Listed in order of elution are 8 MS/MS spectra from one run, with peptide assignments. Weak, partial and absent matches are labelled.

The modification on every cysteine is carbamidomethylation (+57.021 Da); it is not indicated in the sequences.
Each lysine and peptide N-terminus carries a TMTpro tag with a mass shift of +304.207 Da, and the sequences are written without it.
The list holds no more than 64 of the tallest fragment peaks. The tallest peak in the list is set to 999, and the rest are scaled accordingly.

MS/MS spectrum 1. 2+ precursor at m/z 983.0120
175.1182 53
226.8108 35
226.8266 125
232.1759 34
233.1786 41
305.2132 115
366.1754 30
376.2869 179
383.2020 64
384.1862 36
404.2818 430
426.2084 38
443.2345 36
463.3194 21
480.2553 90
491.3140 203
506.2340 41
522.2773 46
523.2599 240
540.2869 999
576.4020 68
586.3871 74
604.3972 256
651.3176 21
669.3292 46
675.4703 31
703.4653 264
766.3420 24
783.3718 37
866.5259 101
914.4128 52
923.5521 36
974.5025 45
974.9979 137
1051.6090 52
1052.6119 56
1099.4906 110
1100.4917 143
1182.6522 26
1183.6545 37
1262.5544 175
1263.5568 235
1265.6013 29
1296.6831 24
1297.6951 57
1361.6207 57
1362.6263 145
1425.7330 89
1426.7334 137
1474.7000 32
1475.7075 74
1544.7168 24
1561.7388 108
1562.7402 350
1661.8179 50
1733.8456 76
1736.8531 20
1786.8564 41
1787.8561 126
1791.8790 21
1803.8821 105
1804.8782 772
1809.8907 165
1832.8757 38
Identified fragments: 175.1182 [y1] | 305.2132 [cleaved tag] | 366.1754 [internal PPGN] | 376.2869 [a1] | 404.2818 [b1] | 426.2084 [y4-NH3] | 443.2345 [y4] | 463.3194 [a2] | 491.3140 [b2] | 523.2599 [y5-NH3] | 540.2869 [y5] | 576.4020 [a3] | 586.3871 [b3-H2O] | 604.3972 [b3] | 651.3176 [y6-H2O] | 669.3292 [y6] | 675.4703 [a4] | 703.4653 [b4] | 766.3420 [y7-NH3] | 783.3718 [y7] | 866.5259 [b5] | 914.4128 [y8] | 923.5521 [b6] | 974.5025 [precursor-NH3++] | 1051.6090 [b7] | 1052.6119 [b7 isotope] | 1099.4906 [y10] | 1100.4917 [y10 isotope] | 1182.6522 [b8] | 1183.6545 [b8 isotope] | 1262.5544 [y11] | 1263.5568 [y11 isotope] | 1296.6831 [b9] | 1361.6207 [y12] | 1425.7330 [b10] | 1426.7334 [b10 isotope] | 1474.7000 [y13] | 1544.7168 [y14-NH3] | 1561.7388 [y14]
Plausible peptides:
1) VSLVYGQMNEPPGNR | 0.99

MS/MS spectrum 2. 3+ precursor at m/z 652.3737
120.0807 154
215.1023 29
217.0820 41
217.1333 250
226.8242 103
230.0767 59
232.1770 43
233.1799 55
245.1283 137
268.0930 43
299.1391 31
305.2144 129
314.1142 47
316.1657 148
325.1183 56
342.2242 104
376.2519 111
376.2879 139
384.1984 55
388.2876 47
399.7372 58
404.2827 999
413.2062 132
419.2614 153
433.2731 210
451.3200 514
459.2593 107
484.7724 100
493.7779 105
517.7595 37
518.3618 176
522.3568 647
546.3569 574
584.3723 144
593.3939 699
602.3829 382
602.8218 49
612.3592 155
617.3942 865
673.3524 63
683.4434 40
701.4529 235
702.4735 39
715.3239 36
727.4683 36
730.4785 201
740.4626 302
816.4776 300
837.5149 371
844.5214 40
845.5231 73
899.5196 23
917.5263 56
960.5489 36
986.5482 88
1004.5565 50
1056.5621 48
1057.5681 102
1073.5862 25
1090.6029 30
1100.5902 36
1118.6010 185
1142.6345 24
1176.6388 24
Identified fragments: 120.0807 [imm(F)] | 215.1023 [internal VD] | 217.0820 [internal DT] | 217.1333 [internal PF-CO] | 245.1283 [internal PF] | 305.2144 [cleaved tag] | 316.1657 [internal PFA] | 376.2879 [a1] | 404.2827 [b1] | 413.2062 [internal PTVD] | 419.2614 [y5++] | 451.3200 [y1] | 522.3568 [y2] | 584.3723 [b3-H2O] | 593.3939 [y3] | 602.3829 [b3] | 683.4434 [b4-H2O] | 701.4529 [b4] | 740.4626 [y4] | 816.4776 [b5] | 837.5149 [y5] | 899.5196 [b6-H2O] | 917.5263 [b6] | 986.5482 [b7-H2O] | 1004.5565 [b7] | 1090.6029 [a8] | 1100.5902 [b8-H2O] | 1118.6010 [b8]
Plausible peptides:
1) VPTVDTSNPFAAK | 0.99

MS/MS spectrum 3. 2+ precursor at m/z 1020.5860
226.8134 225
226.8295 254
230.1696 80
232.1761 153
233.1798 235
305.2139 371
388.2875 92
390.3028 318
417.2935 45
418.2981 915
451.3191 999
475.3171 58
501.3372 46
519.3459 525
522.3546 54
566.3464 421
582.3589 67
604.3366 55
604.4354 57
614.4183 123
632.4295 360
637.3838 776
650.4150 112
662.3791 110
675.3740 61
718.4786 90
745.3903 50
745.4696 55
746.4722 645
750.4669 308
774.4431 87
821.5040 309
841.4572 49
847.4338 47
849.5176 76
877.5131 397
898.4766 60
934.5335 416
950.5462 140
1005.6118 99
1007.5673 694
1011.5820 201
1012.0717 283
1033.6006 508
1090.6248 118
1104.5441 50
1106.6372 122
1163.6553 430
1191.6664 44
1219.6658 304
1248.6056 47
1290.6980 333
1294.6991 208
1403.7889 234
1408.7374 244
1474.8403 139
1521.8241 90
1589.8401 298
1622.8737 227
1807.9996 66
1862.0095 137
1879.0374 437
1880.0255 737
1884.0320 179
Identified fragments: 305.2139 [cleaved tag] | 390.3028 [a1] | 418.2981 [b1] | 451.3191 [y1] | 501.3372 [b2-H2O] | 519.3459 [b2] | 566.3464 [y2] | 604.4354 [a3] | 614.4183 [b3-H2O] | 632.4295 [b3] | 637.3838 [y3] | 718.4786 [a4] | 746.4722 [b4] | 750.4669 [y4] | 821.5040 [y5] | 849.5176 [a5] | 877.5131 [b5] | 934.5335 [b6] | 950.5462 [y6] | 1005.6118 [a7] | 1007.5673 [y7] | 1011.5820 [precursor-H2O++] | 1012.0717 [precursor-NH3++] | 1033.6006 [b7] | 1090.6248 [b8] | 1106.6372 [y8] | 1163.6553 [y9] | 1191.6664 [a9] | 1219.6658 [b9] | 1290.6980 [b10] | 1294.6991 [y10] | 1403.7889 [b11] | 1408.7374 [y11] | 1521.8241 [y12] | 1589.8401 [b13] | 1622.8737 [y13]
Plausible peptides:
1) ITLNMGVGEAIADK | 0.99

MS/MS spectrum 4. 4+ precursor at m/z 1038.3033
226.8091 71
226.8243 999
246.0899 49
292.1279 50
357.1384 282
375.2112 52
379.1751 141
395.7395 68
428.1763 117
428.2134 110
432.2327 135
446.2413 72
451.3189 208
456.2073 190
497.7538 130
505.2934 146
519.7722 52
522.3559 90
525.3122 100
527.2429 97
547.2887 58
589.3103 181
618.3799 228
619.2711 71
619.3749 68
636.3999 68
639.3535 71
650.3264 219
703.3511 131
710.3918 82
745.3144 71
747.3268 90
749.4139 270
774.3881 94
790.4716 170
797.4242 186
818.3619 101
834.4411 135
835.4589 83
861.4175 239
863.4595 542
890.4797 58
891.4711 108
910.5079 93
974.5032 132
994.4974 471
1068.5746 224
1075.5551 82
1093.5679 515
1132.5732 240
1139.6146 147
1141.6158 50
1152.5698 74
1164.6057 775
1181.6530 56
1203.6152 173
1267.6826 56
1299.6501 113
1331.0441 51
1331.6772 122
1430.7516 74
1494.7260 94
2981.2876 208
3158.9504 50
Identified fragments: 395.7395 [y5++] | 451.3189 [y1] | 619.3749 [y3-NH3] | 636.3999 [y3] | 790.4716 [y5] | 891.4711 [b6] | 1299.6501 [b9]
Plausible peptides:
1) ELSAEGFNFIGTGVSGGEEGALKGPSIM(ox)PGGQK | 0.60
2) other | 0.40

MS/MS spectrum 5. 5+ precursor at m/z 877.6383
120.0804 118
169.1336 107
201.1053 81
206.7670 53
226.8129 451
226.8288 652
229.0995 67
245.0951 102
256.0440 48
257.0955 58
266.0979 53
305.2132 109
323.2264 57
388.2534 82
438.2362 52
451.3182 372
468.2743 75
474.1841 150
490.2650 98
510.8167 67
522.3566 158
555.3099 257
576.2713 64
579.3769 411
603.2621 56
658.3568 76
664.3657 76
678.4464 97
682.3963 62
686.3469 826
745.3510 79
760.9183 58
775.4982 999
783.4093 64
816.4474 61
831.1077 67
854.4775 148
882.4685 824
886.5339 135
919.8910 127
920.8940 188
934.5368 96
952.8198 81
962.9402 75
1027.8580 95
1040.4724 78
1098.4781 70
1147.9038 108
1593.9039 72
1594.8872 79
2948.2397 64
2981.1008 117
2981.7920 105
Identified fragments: 120.0804 [imm(F)] | 201.1053 [internal MP-CO] | 229.0995 [internal MP] | 305.2132 [cleaved tag] | 388.2534 [y5++] | 451.3182 [y1] | 468.2743 [b1] | 474.1841 [internal PMMN] | 522.3566 [y2] | 555.3099 [b2] | 579.3769 [y3] | 658.3568 [a3] | 678.4464 [y4] | 686.3469 [b3] | 775.4982 [y5] | 783.4093 [b4] | 854.4775 [a5] | 882.4685 [b5] | 886.5339 [y6-NH3]
Plausible peptides:
1) YSMPVPMMNIINGGEHADNNVDIQEFM(ox)IQPVGAK | 0.35
2) YSMPVPMM(ox)NIINGGEHADNNVDIQEFMIQPVGAK | 0.30
3) YSMPVPM(ox)MNIINGGEHADNNVDIQEFMIQPVGAK | 0.25
The site of the modification is ambiguous.

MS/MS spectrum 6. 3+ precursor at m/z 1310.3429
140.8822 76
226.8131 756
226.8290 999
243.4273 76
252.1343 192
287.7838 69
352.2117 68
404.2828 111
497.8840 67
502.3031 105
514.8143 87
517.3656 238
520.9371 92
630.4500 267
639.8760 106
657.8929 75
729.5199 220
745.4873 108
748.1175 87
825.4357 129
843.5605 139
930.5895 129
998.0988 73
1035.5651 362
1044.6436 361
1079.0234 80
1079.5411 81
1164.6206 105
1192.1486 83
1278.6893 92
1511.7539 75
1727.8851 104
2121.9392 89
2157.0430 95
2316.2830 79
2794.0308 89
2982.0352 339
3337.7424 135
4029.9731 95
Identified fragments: 404.2828 [b1] | 502.3031 [y4] | 517.3656 [b2] | 630.4500 [b3] | 729.5199 [b4] | 825.4357 [y6] | 843.5605 [b5] | 930.5895 [b6] | 1035.5651 [y8] | 1044.6436 [b7] | 1164.6206 [y9] | 1727.8851 [y14]
Plausible peptides:
1) VILVNSNPATIMTDPEMADATYIEPIHWEVVR | 0.90

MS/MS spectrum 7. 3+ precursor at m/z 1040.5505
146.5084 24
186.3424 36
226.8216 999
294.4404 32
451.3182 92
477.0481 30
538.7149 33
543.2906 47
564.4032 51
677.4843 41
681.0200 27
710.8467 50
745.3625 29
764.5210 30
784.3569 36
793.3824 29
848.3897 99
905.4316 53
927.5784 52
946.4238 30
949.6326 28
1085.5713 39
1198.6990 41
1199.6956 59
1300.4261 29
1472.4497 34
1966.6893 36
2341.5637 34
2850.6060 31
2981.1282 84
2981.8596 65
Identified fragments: 451.3182 [y1] | 543.2906 [b7++] | 564.4032 [y2] | 677.4843 [y3] | 710.8467 [b10++] | 764.5210 [y4] | 784.3569 [b11++] | 848.3897 [b12++] | 927.5784 [y5] | 1085.5713 [b7] | 1198.6990 [y8] | 1199.6956 [y8 isotope]
Plausible peptides:
1) MVHNGIEYGDM(ox)QLIAEAYSLLK | 0.90

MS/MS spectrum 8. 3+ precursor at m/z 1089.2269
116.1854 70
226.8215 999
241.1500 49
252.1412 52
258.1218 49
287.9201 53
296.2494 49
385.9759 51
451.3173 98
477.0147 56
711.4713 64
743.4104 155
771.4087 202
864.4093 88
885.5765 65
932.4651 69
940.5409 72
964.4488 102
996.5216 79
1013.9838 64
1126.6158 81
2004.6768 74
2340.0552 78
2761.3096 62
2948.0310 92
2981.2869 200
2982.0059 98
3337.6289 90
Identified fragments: 451.3173 [y1] | 711.4713 [y3] | 743.4104 [a5] | 771.4087 [b5] | 864.4093 [b15++] | 940.5409 [y5] | 964.4488 [b17++] | 996.5216 [b8] | 1013.9838 [b18++] | 1126.6158 [y6]
Plausible peptides:
1) ANSGHPGAPMGM(ox)ADIAEVLWNDFLK | 0.45
2) ANSGHPGAPM(ox)GMADIAEVLWNDFLK | 0.45
The site of the modification is ambiguous.

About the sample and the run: The enzyme used for digestion was trypsin. Mass spectrometer used: Orbitrap Fusion Lumos.